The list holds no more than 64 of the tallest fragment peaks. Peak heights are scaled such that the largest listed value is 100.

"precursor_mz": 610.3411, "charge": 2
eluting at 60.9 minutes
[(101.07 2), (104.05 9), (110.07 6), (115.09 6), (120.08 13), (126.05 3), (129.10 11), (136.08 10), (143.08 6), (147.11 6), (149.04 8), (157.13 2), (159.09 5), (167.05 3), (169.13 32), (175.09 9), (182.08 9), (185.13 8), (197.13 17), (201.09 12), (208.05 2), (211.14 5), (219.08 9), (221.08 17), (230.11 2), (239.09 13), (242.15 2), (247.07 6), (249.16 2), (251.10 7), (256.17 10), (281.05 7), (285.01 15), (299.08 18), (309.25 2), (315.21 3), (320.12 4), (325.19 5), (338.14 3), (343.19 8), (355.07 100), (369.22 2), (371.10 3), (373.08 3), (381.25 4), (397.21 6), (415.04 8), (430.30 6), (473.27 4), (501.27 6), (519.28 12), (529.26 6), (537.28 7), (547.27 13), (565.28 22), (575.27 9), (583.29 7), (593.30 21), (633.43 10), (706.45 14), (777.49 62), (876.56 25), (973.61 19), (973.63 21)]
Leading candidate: MDPVALYLGLK, probability 99%
Formula: C57H94N12O15S; Calculated mass: 1218.6682 Da; Mass error: -0.5 ppm; Explained intensity: 26%; Bonds covered: 6 of 10; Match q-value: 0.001; Precursor neutral mass: 1218.668 Da; Residues whose order the peaks leave open: M1-D2, L6-Y7, L8-L10
Peak annotations:
* 147.11 = y1
* 430.30 = y4
* 706.45 = y6
* 777.49 = y7
* 876.56 = y8
* 973.61 = y9
* 247.07 = b2
* 129.10 = y1-H2O
* 219.08 = a2
* 381.25 = PVAL internal
* 104.05 = Imm-M
* 136.08 = Imm-Y

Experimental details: The digestion used trypsin.